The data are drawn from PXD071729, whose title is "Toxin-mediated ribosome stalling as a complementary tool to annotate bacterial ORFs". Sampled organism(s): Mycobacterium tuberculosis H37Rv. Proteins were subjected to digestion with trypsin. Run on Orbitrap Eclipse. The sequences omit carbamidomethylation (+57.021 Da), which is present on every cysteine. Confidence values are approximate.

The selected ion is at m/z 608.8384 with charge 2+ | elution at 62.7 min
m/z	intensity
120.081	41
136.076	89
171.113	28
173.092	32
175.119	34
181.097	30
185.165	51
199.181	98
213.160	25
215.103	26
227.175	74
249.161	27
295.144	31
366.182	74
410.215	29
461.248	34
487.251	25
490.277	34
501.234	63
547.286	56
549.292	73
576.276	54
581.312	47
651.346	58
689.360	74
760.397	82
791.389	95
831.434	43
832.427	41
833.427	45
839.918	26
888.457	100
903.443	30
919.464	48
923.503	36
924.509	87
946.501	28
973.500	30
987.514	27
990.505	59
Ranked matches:
- ILAPAHLPQEQ	possible
Neutral mass: 1215.662 Da
Labelled peaks:
199.181: a2
227.175: b2
501.234: y4
990.505: y9
919.464: y8